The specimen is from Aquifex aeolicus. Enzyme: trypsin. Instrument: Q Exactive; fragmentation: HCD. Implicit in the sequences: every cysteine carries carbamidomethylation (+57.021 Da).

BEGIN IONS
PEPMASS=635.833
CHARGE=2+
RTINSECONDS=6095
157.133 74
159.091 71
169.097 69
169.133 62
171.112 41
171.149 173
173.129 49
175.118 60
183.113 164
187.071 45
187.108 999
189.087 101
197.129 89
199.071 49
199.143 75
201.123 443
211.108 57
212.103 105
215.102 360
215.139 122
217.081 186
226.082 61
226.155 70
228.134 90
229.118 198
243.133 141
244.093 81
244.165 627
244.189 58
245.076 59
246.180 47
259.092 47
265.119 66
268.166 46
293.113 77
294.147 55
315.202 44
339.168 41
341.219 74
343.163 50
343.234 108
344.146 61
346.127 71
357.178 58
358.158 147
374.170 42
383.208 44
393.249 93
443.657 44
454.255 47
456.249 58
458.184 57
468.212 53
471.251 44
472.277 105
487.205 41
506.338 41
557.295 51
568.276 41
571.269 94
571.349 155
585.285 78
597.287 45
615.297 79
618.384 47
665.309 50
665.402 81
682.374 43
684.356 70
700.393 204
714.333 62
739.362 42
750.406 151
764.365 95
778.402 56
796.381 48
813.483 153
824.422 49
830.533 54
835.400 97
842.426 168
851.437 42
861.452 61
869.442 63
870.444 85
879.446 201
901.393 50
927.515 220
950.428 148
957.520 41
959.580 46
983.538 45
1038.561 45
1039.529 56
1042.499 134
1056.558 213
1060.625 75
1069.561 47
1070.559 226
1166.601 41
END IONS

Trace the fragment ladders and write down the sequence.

The uncharged mass of the precursor at m/z 635.833 (2+) is 1269.651 Da.

y series, reading in from the C-terminus, initial value water plus a proton (19.018):
y2 244.165: +225.147 = perhaps K + P (order unknown)
y3 343.234: +99.069 = V
y4 472.277: +129.043 = E
y5 571.349: +99.072 = V
y6 700.393: +129.044 = E
y7 813.483: +113.090 = L/I
y8 927.515: +114.032 = N
y9 1056.558: +129.043 = E
From the last y ion to the intact peptide (MH+): 214.10 = perhaps D + V (order unknown)

b series read N-terminus first; origin at a proton (1.007):
b2 215.102: +214.095 = perhaps D + V (order unknown)
b3 344.146: +129.044 = E
b4 458.184: +114.038 = N
b5 571.269: +113.085 = L/I

Result: [gap 214.095]ENLEVEV[gap 225.147], incomplete where a mass is shown. Mass does not tell L from I, so L stands for either.

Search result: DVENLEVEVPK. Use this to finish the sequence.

- DV: calculated 214.095, observed 214.095
- PK: calculated 225.148, observed 225.147
Peptide mass: 1269.645 Da (calculated).

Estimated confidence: 0.90
Assigned peaks: 244.165 -> y2 +PK; 343.234 -> y3 +V; 472.277 -> y4 +E; 571.349 -> y5 +V; 700.393 -> y6 +E; 813.483 -> y7 +L; 927.515 -> y8 +N; 1056.558 -> y9 +E; 215.102 -> b2 +DV; 344.146 -> b3 +E; 458.184 -> b4 +N; 571.269 -> b5 +L; 226.155 -> y2-H2O; 682.374 -> y6-H2O; 1038.561 -> y9-H2O; 1039.529 -> y9-NH3; 187.108 -> a2; 339.168 -> int ENL-H2O; 343.163 -> int VEN; 357.178 -> int ENL; 456.249 -> int VENL